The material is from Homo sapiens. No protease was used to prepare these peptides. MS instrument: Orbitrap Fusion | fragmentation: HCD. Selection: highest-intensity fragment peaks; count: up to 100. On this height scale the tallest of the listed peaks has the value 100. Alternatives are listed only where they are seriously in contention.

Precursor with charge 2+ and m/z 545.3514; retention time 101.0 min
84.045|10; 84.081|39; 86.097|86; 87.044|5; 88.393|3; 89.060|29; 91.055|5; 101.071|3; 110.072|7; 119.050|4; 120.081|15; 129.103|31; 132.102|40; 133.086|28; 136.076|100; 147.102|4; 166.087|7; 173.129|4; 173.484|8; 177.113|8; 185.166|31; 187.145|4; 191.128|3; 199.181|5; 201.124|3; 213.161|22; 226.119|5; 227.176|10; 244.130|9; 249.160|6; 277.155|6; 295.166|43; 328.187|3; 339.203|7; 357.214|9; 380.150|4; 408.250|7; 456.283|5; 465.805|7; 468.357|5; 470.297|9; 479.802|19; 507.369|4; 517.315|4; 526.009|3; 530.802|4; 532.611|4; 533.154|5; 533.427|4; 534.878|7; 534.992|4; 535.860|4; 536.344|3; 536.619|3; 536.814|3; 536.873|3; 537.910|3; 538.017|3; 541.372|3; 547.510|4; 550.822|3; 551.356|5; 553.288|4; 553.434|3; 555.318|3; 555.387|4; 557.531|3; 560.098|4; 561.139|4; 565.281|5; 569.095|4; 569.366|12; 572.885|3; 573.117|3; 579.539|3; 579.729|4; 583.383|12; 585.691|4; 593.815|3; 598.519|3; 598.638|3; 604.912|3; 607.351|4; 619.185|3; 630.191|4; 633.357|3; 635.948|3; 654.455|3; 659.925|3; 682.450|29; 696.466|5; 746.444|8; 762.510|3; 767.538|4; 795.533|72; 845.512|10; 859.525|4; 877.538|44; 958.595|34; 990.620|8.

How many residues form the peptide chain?
Peptide length = 9 residues.

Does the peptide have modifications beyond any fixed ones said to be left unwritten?
No, nothing to report.

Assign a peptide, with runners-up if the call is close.
- VLDKLLLYL - confident

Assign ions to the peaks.
y1+	132.102
y2+	295.166
y3+	408.250
y6+	762.510
y7+	877.538
y8+	990.620
b2+	213.161
b3+	328.187
b4+	456.283
b5+	569.366
b6+	682.450
b7+	795.533
b8+	958.595
b8++	479.802
y2-H2O+	277.155
y7-H2O+	859.525
b5-H2O+	551.356
a2+	185.166
a5+	541.372
a6+	654.455
a7+	767.538
prec-H2O++	536.344
internal LL-CO	199.181
internal LL	227.176
internal DK	244.130
internal LDK	357.214
internal KLLL	468.357
internal LDKL	470.297
imm K-NH3	84.081
imm L/I	86.097
imm Y	136.076

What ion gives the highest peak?
The ion imm Y gives the peak at m/z 136.076; it corresponds to the immonium ion of tyrosine.

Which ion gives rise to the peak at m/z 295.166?
The peak at m/z 295.166 is the ion y2+, which here means the last 2 residues (YL), charge 1+.